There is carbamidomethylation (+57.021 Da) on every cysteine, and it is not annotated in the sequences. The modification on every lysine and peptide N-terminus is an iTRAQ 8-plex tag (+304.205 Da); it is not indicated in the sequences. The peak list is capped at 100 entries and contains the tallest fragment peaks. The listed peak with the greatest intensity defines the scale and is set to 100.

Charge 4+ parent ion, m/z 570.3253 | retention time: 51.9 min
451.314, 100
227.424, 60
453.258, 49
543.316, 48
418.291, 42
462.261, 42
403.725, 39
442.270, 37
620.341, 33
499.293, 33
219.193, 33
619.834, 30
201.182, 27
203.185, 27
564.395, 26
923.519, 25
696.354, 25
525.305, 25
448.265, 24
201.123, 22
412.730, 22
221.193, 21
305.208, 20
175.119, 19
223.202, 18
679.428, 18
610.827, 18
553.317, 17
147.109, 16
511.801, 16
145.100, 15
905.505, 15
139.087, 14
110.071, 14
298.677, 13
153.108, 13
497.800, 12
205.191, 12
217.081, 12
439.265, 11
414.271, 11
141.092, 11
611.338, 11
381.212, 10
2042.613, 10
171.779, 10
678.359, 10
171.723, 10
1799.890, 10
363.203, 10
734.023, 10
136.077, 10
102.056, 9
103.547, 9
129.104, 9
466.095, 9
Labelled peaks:
y1	451.314
b6-H2O(2+)	453.258
b2	543.316
b6(2+)	462.261
b5-H2O(2+)	403.725
b1	442.270
y8-NH3(2+)	620.341
b9(2+)	619.834
y2	564.395
b6	923.519
b2-H2O	525.305
VT internal	201.123
b5(2+)	412.730
y3	679.428
b9-H2O(2+)	610.827
b8-H2O(2+)	553.317
b7(2+)	511.801
b6-H2O	905.505
imm H	110.071
TD internal	217.081
a1	414.271
PPSV internal	381.212
Interpretation: HTPPSVVTDLFTDIK (confidence 0.99)
Mods: only the fixed ones | Intensity explained: 51% | Backbone bonds with an ion: 9 of 14 | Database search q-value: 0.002 | Observed mass: 2277.272 Da | Residues the ladder does not order: P3-S5, T8-D9, L10-T12

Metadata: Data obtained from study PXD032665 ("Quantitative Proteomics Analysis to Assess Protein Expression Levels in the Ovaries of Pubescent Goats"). The biological material was derived from Capra hircus. Recorded for this sample: strain: Anhui white goat; material: ovary; itraq mix: prepubertal and pubertal ovaries. The digesting enzyme was trypsin. Instrument for these spectra: Q Exactive HF.